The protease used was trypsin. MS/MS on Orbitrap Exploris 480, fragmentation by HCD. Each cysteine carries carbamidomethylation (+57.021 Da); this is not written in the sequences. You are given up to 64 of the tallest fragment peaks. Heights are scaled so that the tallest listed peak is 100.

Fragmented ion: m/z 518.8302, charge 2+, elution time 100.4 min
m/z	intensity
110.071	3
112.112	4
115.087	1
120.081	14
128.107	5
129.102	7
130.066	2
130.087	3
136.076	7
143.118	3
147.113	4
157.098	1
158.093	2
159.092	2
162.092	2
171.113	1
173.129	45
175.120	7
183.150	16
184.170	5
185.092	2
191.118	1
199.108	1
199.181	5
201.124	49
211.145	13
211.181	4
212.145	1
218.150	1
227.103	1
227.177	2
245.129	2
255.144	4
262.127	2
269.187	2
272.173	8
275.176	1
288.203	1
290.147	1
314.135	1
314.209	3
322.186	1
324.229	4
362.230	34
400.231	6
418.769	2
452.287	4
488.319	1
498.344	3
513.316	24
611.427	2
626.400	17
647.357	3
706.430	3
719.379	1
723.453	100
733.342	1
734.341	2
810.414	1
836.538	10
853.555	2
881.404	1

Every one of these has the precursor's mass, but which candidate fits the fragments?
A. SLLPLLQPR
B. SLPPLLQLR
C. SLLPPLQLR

SLLPLLQPR, candidate A. Matched b and y fragment ions: 11 for A, 5 for B and 9 for C.

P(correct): 0.99
Fragment assignments: 158.093 [y1-NH3], 173.129 [a2], 175.120 [y1], 183.150 [LP-CO internal], 199.181 [LL-CO internal], 201.124 [b2], 211.145 [LP internal], 227.177 [LL internal], 255.144 [y2-NH3], 272.173 [y2], 314.209 [b3], 324.229 [LLP internal], 362.230 [y6²⁺], 400.231 [y3], 418.769 [y7²⁺], 452.287 [PLLQ internal], 513.316 [y4], 626.400 [y5], 706.430 [y6-NH3], 723.453 [y6], 836.538 [y7]